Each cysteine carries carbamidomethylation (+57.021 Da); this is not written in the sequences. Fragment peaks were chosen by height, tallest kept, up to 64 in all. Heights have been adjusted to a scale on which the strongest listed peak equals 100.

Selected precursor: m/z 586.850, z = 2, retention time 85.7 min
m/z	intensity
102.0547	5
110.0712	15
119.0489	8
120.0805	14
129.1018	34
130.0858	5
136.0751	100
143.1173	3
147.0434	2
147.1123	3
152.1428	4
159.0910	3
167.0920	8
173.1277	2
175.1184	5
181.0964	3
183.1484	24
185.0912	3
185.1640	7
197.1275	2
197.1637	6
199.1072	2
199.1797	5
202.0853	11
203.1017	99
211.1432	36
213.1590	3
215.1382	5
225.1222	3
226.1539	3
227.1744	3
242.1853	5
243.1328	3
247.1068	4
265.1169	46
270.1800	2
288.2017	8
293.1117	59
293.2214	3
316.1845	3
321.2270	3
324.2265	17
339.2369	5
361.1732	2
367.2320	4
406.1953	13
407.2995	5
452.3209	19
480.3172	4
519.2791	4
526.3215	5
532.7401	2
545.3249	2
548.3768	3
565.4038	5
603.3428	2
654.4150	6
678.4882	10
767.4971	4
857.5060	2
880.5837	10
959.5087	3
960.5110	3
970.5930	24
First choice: YEILKPLLPS
Posterior probability: 0.99
Mods: none
Calculated monoisotopic mass: 1171.6853 Da
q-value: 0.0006
Protein match: Cytosol aminopeptidase domain-containing protein (Bma-lap-2, A0A4E9FSX9)
Protein's organism: Brugia malayi
Neutral mass: 1171.685 Da
Cleavage: one end was not made by the enzyme
Fragment assignments:
| m/z | ion |
|---|---|
| 203.1017 | y2 +PS |
| 316.1845 | y3 +L |
| 526.3215 | y5 +PL |
| 654.4150 | y6 +K |
| 767.4971 | y7 +L |
| 880.5837 | y8 +I |
| 293.1117 | b2 +YE |
| 406.1953 | b3 +I |
| 519.2791 | b4 +L |
| 857.5060 | b7 +KPL |
| 970.5930 | b8 +L |
| 185.0912 | y2-H2O |
| 265.1169 | a2 |
| 183.1484 | internal PL-CO |
| 199.1797 | internal IL-CO |
| 211.1432 | internal PL |
| 215.1382 | internal EI-CO |
| 225.1222 | internal EI-H2O |
| 226.1539 | internal KP |
| 227.1744 | internal IL |
| 242.1853 | internal LK |
| 243.1328 | internal EI |
| 324.2265 | internal PLL |
| 339.2369 | internal LKP |
| 452.3209 | internal ILKP |
| 102.0547 | imm(E) |
| 136.0751 | imm(Y) |

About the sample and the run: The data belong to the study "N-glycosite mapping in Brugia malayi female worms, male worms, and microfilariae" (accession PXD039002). The sample analysed here came from Brugia malayi. Conditions of this sample: material: microfilariae; time: microfilariae; treatment: PNGase F deglycosylation in 18O water; extract: total tryptic peptides (no enrichment). Enzymatic digestion was performed using trypsin. The spectra come from Q Exactive, and fragmentation was by HCD.